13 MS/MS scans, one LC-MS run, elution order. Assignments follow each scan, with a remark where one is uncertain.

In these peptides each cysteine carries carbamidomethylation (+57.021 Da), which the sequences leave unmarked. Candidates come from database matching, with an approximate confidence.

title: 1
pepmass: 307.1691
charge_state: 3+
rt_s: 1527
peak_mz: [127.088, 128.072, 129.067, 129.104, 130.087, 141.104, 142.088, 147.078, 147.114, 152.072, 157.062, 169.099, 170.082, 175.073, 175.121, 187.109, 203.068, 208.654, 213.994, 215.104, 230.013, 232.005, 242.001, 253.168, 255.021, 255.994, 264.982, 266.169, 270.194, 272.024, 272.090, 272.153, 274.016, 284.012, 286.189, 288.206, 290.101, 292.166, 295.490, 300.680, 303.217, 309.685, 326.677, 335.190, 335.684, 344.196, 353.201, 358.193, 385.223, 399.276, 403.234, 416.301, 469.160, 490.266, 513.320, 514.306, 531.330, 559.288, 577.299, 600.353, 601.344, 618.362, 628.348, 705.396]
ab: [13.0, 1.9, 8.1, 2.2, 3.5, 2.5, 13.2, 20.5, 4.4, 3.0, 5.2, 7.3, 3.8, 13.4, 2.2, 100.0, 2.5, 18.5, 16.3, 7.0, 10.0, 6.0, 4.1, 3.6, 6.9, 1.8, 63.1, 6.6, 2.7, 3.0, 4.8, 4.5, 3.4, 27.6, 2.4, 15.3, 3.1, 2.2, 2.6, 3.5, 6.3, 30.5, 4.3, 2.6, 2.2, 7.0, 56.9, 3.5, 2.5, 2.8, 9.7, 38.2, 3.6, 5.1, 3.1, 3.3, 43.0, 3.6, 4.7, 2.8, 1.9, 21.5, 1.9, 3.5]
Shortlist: {"DVSSDLRK": 0.99}
Modified residues: none
Monoisotopic mass: 918.4771 Da
Fragment matches:
* 129.104 = y1-18
* 130.087 = y1-17
* 147.078 = internal SS-28
* 147.114 = y1
* 157.062 = internal SS-18
* 175.073 = internal SS
* 187.109 = a2
* 203.068 = internal SD
* 208.654 = y3(2+)
* 215.104 = b2
* 266.169 = y4(2+)
* 270.194 = internal LR
* 272.090 = internal SSD-18
* 286.189 = y2-17
* 290.101 = internal SSD
* 300.680 = y5-18(2+)
* 303.217 = y2
* 309.685 = y5(2+)
* 344.196 = y6-18(2+)
* 353.201 = y6(2+)
* 385.223 = internal DLR
* 399.276 = y3-17
* 416.301 = y3
* 513.320 = y4-18
* 514.306 = y4-17
* 531.330 = y4
* 600.353 = y5-18
* 618.362 = y5
* 705.396 = y6

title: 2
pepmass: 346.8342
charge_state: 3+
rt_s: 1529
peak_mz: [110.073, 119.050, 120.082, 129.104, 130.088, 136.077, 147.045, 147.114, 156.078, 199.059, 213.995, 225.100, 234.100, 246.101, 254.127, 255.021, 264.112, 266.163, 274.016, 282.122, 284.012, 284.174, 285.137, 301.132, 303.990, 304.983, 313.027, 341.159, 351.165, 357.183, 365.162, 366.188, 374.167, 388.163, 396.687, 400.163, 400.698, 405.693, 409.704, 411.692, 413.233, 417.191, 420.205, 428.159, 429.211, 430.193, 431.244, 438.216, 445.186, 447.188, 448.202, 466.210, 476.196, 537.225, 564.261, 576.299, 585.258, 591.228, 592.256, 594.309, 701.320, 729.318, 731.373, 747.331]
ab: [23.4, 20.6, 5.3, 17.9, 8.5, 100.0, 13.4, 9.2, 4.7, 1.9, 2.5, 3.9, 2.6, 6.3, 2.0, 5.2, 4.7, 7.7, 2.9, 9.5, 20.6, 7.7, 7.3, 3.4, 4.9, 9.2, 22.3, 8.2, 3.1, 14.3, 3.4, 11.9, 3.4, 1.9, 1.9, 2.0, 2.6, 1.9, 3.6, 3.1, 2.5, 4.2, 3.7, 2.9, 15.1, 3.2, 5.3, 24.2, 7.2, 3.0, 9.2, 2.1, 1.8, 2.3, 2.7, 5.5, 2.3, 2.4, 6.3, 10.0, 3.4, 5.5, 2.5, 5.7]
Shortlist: {"YGSHYFHK": 0.99}
Modified residues: none
Monoisotopic mass: 1037.4719 Da
Fragment matches:
* 110.073 = immonium H
* 120.082 = immonium F
* 129.104 = y1-18
* 130.088 = y1-17
* 136.077 = immonium Y
* 147.114 = y1
* 225.100 = internal SH
* 264.112 = internal GSH-18
* 266.163 = y2-18
* 282.122 = internal GSH
* 284.174 = y2
* 285.137 = internal FH
* 301.132 = internal HY
* 341.159 = precursor-17(3+)
* 366.188 = y5(2+)
* 388.163 = internal SHY
* 400.698 = y6-18(2+)
* 409.704 = y6(2+)
* 413.233 = y3-18
* 417.191 = a4
* 429.211 = y7-18(2+)
* 431.244 = y3
* 438.216 = y7(2+)
* 445.186 = b4
* 448.202 = internal HYF
* 576.299 = y4-18
* 585.258 = internal HYFH
* 594.309 = y4
* 731.373 = y5

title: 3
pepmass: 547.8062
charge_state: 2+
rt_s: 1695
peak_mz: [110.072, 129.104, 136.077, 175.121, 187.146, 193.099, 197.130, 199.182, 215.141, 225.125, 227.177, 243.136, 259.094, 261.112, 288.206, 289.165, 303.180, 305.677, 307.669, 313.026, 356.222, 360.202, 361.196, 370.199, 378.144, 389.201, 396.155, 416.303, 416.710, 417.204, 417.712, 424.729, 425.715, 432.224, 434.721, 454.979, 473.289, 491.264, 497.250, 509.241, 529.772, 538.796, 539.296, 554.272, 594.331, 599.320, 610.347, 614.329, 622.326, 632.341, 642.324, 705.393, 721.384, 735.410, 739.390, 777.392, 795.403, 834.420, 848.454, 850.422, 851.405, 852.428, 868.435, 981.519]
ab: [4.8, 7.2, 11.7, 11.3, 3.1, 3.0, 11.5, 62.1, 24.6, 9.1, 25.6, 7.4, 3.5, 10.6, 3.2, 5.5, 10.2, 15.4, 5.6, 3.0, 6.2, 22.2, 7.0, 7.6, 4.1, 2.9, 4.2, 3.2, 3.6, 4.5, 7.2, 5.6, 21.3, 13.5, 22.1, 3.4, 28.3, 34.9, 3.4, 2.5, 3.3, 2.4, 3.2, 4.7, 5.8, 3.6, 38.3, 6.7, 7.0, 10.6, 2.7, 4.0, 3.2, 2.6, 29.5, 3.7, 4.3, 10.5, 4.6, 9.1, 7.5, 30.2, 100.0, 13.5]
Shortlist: {"IIEEHLANR": 0.99}
Modified residues: none
Monoisotopic mass: 1093.5880 Da
Fragment matches:
* 110.072 = immonium H
* 175.121 = y1
* 199.182 = a2
* 215.141 = internal IE-28
* 225.125 = internal IE-18
* 227.177 = b2
* 243.136 = internal IE
* 259.094 = internal EE
* 289.165 = y2
* 305.677 = y5(2+)
* 356.222 = b3
* 360.202 = y3
* 361.196 = y6-18(2+)
* 370.199 = y6(2+)
* 378.144 = internal EEH-18
* 396.155 = internal EEH
* 425.715 = y7-18(2+)
* 434.721 = y7(2+)
* 473.289 = y4
* 491.264 = y8(2+)
* 509.241 = internal IEEH
* 538.796 = precursor-18(2+)
* 539.296 = precursor-17(2+)
* 594.331 = a5
* 610.347 = y5
* 622.326 = b5
* 721.384 = y6-18
* 735.410 = b6
* 739.390 = y6
* 850.422 = y7-18
* 851.405 = y7-17
* 868.435 = y7
* 981.519 = y8

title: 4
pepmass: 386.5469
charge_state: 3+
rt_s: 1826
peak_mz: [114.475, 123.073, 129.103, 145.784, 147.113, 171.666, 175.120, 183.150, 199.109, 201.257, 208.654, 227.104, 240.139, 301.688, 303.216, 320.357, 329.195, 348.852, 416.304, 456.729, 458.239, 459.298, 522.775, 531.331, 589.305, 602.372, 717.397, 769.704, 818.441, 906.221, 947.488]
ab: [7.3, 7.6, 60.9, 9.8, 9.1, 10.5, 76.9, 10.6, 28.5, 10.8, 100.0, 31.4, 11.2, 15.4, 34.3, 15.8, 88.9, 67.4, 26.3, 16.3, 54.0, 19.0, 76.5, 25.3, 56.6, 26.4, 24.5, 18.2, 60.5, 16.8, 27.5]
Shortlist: {"LPETDADLKR": 0.99}
Modified residues: none
Monoisotopic mass: 1156.6088 Da
Fragment matches:
* 175.120 = y1
* 183.150 = a2
* 199.109 = internal PE-28
* 208.654 = y3(2+)
* 227.104 = internal PE
* 301.688 = y5(2+)
* 303.216 = y2
* 348.852 = y9(3+)
* 416.304 = y3
* 522.775 = y9(2+)
* 531.331 = y4
* 602.372 = y5
* 717.397 = y6
* 818.441 = y7
* 947.488 = y8

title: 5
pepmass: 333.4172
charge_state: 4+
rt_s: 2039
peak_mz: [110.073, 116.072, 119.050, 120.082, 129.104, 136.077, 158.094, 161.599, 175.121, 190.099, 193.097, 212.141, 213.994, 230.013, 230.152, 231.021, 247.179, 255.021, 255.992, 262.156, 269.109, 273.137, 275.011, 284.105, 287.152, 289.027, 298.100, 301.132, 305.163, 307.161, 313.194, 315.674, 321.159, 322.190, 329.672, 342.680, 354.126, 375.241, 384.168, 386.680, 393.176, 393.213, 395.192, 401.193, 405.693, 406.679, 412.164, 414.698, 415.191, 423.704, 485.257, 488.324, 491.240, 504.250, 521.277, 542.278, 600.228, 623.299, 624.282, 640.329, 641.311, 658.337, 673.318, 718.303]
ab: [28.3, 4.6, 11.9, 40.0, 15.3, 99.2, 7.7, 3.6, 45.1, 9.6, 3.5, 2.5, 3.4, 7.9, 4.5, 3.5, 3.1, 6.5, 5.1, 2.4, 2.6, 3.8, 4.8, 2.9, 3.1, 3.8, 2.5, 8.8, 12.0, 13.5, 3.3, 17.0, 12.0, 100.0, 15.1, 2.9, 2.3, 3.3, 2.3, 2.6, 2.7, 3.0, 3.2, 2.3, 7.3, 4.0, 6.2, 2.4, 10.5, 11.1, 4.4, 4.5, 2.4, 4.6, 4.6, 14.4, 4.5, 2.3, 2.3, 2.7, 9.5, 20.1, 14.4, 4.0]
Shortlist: {"KTQYHMGYFR": 0.99}
Modified residues: none
Monoisotopic mass: 1329.6288 Da
Fragment matches:
* 110.073 = immonium H
* 120.082 = immonium F
* 136.077 = immonium Y
* 158.094 = y1-17
* 161.599 = y2(2+)
* 175.121 = y1
* 212.141 = b2-18
* 230.152 = b2
* 269.109 = internal HM
* 273.137 = internal YH-28
* 301.132 = internal YH
* 305.163 = y2-17
* 321.159 = b5-17(2+)
* 322.190 = y2
* 329.672 = b5(2+)
* 386.680 = b6-17(2+)
* 395.192 = b6(2+)
* 405.693 = y6(2+)
* 414.698 = b7-18(2+)
* 415.191 = b7-17(2+)
* 423.704 = b7(2+)
* 485.257 = y3
* 504.250 = b4-17
* 521.277 = b4
* 542.278 = y4
* 640.329 = b5-18
* 641.311 = b5-17
* 658.337 = b5
* 673.318 = y5

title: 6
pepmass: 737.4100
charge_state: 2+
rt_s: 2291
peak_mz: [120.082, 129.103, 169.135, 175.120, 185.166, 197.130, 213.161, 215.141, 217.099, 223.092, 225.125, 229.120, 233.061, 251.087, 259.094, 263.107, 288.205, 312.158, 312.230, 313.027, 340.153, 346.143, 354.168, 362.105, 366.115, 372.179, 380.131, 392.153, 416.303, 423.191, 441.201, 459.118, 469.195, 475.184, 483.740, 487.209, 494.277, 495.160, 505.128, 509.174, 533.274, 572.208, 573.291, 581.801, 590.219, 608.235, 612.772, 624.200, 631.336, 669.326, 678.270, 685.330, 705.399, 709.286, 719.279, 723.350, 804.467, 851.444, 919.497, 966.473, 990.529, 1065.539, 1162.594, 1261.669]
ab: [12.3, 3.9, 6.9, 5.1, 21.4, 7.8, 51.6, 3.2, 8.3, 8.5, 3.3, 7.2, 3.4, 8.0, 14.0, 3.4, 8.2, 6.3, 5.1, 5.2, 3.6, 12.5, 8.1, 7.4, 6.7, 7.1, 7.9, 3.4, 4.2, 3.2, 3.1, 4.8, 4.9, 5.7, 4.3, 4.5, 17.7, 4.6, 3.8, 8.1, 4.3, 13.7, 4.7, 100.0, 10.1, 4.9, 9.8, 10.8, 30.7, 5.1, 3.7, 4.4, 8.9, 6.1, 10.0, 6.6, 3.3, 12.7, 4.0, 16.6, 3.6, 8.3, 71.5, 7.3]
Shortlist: {"LVVPVDKNDVGYR": 0.99}
Modified residues: none
Monoisotopic mass: 1472.7987 Da
Fragment matches:
* 169.135 = internal VP-28
* 175.120 = y1
* 185.166 = a2
* 197.130 = internal VP
* 213.161 = b2
* 312.158 = internal PVD
* 312.230 = b3
* 483.740 = y8(2+)
* 494.277 = y4
* 533.274 = y9(2+)
* 573.291 = y10-17(2+)
* 581.801 = y10(2+)
* 631.336 = y11(2+)
* 669.326 = internal PVDKND
* 723.350 = y6
* 851.444 = y7
* 966.473 = y8
* 1065.539 = y9
* 1162.594 = y10
* 1261.669 = y11

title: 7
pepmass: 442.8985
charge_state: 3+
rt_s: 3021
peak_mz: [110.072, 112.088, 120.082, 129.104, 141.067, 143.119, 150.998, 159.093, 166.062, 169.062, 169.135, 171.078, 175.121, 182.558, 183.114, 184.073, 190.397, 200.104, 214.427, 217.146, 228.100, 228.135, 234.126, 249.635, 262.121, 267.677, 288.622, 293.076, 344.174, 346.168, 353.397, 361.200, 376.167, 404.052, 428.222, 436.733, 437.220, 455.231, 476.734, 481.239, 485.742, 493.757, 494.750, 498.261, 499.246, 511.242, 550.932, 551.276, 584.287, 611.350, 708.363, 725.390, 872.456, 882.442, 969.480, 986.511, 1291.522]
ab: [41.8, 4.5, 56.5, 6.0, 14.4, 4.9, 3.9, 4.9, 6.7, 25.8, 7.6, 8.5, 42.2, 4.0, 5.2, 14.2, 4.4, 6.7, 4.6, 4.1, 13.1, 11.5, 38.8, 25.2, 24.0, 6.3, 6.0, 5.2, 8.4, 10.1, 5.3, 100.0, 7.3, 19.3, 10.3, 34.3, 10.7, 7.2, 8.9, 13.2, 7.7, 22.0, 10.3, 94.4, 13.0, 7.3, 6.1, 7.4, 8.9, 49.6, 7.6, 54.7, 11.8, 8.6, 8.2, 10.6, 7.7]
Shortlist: {"[Carbamyl]-TVPNFNLHWR": 0.99}
Modified residues: carbamylation on the N-terminus
Monoisotopic mass: 1325.6629 Da
Fragment matches:
* 110.072 = immonium H
* 112.088 = immonium R-17
* 120.082 = immonium F
* 159.093 = immonium W
* 175.121 = y1
* 228.135 = internal NL
* 234.126 = internal NF-28
* 249.635 = y3(2+)
* 262.121 = internal NF
* 344.174 = y2-17
* 361.200 = y2
* 376.167 = internal NFN
* 428.222 = y6-17(2+)
* 436.733 = y6(2+)
* 437.220 = precursor-17(3+)
* 455.231 = b4
* 481.239 = y3-17
* 493.757 = y7(2+)
* 498.261 = y3
* 551.276 = internal NLHW
* 584.287 = b5-18
* 611.350 = y4
* 708.363 = y5-17
* 725.390 = y5
* 872.456 = y6
* 969.480 = y7-17
* 986.511 = y7

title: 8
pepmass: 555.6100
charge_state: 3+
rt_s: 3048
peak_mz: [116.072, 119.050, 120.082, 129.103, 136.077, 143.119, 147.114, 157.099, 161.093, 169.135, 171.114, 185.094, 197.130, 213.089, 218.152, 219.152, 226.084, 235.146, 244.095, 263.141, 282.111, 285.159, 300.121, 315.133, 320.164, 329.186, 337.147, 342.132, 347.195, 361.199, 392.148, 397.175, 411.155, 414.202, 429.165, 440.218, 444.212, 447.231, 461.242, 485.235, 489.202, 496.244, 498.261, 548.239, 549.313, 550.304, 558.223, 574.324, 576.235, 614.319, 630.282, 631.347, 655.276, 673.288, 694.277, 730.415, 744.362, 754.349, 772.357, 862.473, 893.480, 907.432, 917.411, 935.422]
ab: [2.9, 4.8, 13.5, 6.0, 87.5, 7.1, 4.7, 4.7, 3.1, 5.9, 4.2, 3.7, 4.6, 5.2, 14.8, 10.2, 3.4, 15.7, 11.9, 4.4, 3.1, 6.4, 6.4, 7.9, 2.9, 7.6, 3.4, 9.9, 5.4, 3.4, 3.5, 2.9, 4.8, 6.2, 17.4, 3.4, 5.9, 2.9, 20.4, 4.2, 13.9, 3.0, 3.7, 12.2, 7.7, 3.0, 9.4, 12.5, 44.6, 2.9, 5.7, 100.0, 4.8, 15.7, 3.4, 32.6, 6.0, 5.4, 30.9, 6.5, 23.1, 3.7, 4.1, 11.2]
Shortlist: {"SPDEFPVYVGINEAK": 0.90}
Modified residues: none
Monoisotopic mass: 1663.8094 Da
Fragment matches:
* 120.082 = immonium F
* 129.103 = y1-18
* 136.077 = immonium Y
* 143.119 = internal GI-28
* 147.114 = y1
* 157.099 = a2
* 169.135 = internal PV-28
* 171.114 = internal GI
* 185.094 = b2
* 197.130 = internal PV
* 213.089 = internal PD
* 218.152 = y2
* 226.084 = internal NE-18
* 235.146 = internal VY-28
* 244.095 = internal NE
* 263.141 = internal VY
* 282.111 = b3-18
* 285.159 = internal GIN
* 300.121 = b3
* 315.133 = internal NEA
* 320.164 = internal YVG
* 329.186 = y3-18
* 342.132 = internal PDE
* 347.195 = y3
* 392.148 = internal DEF
* 411.155 = b4-18
* 414.202 = internal GINE
* 429.165 = b4
* 444.212 = y4-17
* 461.242 = y4
* 489.202 = internal PDEF
* 548.239 = a5
* 558.223 = b5-18
* 574.324 = y5
* 576.235 = b5
* 614.319 = y6-17
* 631.347 = y6
* 655.276 = b6-18
* 673.288 = b6
* 730.415 = y7
* 744.362 = a7
* 754.349 = b7-18
* 772.357 = b7
* 893.480 = y8
* 907.432 = a8
* 917.411 = b8-18
* 935.422 = b8

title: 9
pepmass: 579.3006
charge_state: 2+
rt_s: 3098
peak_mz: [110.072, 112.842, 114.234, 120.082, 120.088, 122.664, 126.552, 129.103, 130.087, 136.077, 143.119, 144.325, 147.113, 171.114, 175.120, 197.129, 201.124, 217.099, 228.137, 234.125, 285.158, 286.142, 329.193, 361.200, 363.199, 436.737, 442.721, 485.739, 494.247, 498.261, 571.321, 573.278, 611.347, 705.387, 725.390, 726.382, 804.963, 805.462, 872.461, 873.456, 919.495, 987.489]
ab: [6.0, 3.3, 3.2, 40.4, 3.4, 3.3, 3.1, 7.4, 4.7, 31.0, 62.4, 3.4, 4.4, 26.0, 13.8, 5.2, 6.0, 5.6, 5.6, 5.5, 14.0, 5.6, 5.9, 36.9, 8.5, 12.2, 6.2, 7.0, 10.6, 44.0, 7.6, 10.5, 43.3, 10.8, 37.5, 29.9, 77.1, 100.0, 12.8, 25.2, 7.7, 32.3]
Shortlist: {"GLN[Deamidated]FNLHWR": 0.99}
Modified residues: deamidation on N3
Monoisotopic mass: 1156.5778 Da
Fragment matches:
* 110.072 = immonium H
* 120.082 = immonium F
* 143.119 = a2
* 171.114 = b2
* 175.120 = y1
* 228.137 = internal NL
* 286.142 = b3
* 361.200 = y2
* 363.199 = y5(2+)
* 436.737 = y6(2+)
* 485.739 = y7-17(2+)
* 494.247 = y7(2+)
* 498.261 = y3
* 611.347 = y4
* 725.390 = y5
* 872.461 = y6
* 987.489 = y7

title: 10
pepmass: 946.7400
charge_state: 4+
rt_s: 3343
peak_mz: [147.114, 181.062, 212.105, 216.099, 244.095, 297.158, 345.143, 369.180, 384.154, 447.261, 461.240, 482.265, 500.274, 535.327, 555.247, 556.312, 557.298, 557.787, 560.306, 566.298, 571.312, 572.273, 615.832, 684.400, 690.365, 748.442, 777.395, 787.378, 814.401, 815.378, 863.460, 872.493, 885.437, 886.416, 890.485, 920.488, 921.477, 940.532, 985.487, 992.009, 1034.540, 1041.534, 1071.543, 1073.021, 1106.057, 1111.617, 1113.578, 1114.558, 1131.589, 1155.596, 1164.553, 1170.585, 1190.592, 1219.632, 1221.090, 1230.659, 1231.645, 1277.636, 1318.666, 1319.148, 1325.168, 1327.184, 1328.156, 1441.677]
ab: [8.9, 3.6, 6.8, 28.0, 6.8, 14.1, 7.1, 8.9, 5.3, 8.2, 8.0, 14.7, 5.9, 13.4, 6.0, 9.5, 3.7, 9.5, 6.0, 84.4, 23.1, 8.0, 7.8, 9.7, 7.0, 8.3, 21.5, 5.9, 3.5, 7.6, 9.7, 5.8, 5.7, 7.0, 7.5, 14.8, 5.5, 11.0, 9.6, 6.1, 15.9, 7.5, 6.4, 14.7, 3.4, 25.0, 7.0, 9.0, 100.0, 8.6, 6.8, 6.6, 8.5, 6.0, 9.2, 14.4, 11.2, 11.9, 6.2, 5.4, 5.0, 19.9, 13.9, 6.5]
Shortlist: {"[Acetyl]-RDSPDELPVYVGINEAKKNCIIVPNGDNVFAAVK": 0.90}
Modified residues: acetylation on the N-terminus
Monoisotopic mass: 3782.9302 Da
Fragment matches:
* 147.114 = y1
* 212.105 = internal PN
* 216.099 = internal NE-28
* 244.095 = internal NE
* 384.154 = b3-17
* 535.327 = y5
* 557.298 = y11-18(2+)
* 557.787 = y11-17(2+)
* 566.298 = y11(2+)
* 615.832 = y12(2+)
* 748.442 = y7
* 814.401 = b21(3+)
* 863.460 = y8
* 920.488 = y9
* 921.477 = y17-17(2+)
* 1034.540 = y10
* 1113.578 = y11-18
* 1114.558 = y11-17
* 1131.589 = y11
* 1164.553 = b20(2+)
* 1221.090 = b21(2+)
* 1230.659 = y12
* 1277.636 = b22(2+)
* 1318.666 = b23-17(2+)
* 1327.184 = b23(2+)

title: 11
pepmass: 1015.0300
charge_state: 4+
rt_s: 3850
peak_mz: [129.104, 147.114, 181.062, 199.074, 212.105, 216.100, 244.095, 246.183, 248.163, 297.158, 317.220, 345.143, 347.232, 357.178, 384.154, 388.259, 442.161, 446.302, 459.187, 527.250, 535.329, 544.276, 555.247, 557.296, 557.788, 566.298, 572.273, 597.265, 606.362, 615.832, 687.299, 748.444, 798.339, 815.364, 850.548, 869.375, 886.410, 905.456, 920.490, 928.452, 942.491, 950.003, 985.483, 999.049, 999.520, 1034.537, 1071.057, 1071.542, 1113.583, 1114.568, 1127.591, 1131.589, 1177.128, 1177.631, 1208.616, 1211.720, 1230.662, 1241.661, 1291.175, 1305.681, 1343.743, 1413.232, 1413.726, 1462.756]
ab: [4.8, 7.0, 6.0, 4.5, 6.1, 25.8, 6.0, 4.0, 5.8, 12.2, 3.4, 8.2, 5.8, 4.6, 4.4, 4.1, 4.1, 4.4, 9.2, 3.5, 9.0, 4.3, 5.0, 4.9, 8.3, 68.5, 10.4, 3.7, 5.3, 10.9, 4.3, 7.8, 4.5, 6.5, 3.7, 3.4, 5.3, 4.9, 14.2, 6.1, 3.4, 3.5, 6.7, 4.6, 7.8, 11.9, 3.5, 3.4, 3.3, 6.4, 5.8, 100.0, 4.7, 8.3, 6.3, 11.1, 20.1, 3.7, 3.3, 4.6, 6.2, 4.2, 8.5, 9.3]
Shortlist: {"ISDRDSPDELPVYVGINEAKKNCIIVPNGDNVFAAVK": 0.90}
Modified residues: only the fixed ones
Monoisotopic mass: 4056.0626 Da
Fragment matches:
* 129.104 = y1-18
* 147.114 = y1
* 212.105 = internal PN
* 216.100 = internal NE-28
* 244.095 = internal NE
* 246.183 = y2
* 317.220 = y3
* 357.178 = internal INE
* 384.154 = internal PNGD
* 388.259 = y4
* 535.329 = y5
* 557.296 = y11-18(2+)
* 557.788 = y11-17(2+)
* 566.298 = y11(2+)
* 597.265 = internal PNGDNV
* 615.832 = y12(2+)
* 748.444 = y7
* 869.375 = b8-17
* 905.456 = b24(3+)
* 920.490 = y9
* 1034.537 = y10
* 1113.583 = y11-18
* 1114.568 = y11-17
* 1131.589 = y11
* 1230.662 = y12
* 1343.743 = y13

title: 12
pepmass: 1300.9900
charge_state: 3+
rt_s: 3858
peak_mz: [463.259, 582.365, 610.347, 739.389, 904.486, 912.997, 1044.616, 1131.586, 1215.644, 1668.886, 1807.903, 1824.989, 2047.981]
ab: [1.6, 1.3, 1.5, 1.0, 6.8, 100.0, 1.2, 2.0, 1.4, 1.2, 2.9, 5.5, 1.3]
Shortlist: {"SEPALVPPKDEEAAVSTEEPRINLPHLLEEEVEFS": 0.60}
Fragment matches:
* 1807.903 = y15-17

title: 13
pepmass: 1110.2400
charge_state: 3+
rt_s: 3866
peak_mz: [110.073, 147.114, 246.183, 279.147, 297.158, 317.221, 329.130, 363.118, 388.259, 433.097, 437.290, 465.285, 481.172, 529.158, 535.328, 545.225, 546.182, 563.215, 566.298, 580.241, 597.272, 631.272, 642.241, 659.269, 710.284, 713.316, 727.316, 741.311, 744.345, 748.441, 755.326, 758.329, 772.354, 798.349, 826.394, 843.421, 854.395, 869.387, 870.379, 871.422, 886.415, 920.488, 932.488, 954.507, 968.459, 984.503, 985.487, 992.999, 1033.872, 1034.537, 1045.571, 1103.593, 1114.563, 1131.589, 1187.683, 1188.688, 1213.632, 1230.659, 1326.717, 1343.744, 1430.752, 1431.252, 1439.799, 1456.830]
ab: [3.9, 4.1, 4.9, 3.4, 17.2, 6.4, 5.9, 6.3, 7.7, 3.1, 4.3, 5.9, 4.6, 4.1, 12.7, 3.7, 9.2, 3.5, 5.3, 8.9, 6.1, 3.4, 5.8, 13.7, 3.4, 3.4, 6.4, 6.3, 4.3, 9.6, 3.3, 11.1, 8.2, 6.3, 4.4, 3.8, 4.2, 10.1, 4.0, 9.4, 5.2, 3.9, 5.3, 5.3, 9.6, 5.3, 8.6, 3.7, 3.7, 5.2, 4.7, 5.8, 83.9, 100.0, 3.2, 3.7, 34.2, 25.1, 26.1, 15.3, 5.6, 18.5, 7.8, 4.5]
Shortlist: {"[Acetyl]-DELPVYVGINEAKKNCIIVPNGDNVFAAVK": 0.80, "DELPVYVGINEAKK[Acetyl]NCIIVPNGDNVFAAVK": 0.05, "DELPVYVGINEAK[Acetyl]KNCIIVPNGDNVFAAVK": 0.05}
Too few site-determining ions to place the modification firmly.
Fragment matches, taking the likeliest candidate:
* 147.114 = y1
* 246.183 = y2
* 317.221 = y3
* 388.259 = y4
* 535.328 = y5
* 566.298 = y11(2+)
* 748.441 = y7
* 920.488 = y9
* 984.503 = b17-18(2+)
* 1034.537 = y10
* 1114.563 = y11-17
* 1131.589 = y11
* 1213.632 = y12-17
* 1230.659 = y12
* 1326.717 = y13-17
* 1343.744 = y13
* 1439.799 = y14-17
* 1456.830 = y14

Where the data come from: This one is from Homo sapiens. Fragmentation = HCD.